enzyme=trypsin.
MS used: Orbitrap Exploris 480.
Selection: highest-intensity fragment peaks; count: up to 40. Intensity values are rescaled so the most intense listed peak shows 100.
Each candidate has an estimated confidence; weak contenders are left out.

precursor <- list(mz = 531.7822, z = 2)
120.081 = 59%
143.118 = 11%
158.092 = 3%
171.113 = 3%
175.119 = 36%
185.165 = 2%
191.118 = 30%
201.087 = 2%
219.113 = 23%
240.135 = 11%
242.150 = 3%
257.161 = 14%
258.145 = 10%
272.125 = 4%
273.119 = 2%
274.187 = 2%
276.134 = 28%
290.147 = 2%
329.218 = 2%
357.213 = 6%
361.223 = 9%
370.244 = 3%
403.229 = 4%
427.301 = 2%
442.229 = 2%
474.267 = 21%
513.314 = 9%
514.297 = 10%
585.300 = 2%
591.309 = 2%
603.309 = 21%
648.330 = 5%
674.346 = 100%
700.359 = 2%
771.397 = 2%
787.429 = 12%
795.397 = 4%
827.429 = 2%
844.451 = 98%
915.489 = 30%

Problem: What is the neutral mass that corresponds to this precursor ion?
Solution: In daltons, 1061.550, from (m/z − 1.00728) × 2.

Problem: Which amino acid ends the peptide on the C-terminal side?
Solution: It is arginine (R).

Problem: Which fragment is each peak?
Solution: 674.346: y6; 844.451: y8; 120.081: immonium F; 175.119: y1; 915.489: y9; 191.118: a2; 276.134: b3; 219.113: b2; 603.309: y5; 474.267: y4; 787.429: y7; 143.118: internal GI-CO; 403.229: y3; 272.125: internal AEA; 158.092: y1-NH3; 171.113: internal GI; 242.150: internal AGI; 201.087: internal AE; 290.147: y2; 273.119: y2-NH3; 827.429: y8-NH3; 585.300: y5-H2O

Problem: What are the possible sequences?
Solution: FAGIAEAIDR
Match confidence: 99%

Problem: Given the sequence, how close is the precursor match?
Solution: Computed m/z 531.7826, giving -0.7 ppm error.

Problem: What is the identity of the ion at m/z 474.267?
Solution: mz=474.267; ion=y4; description=the last 4 residues (AIDR), charge 1+

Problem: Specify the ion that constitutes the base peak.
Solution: mz=674.346; ion=y6; description=the last 6 residues (AEAIDR), charge 1+

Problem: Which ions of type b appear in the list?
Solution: b2 and b3.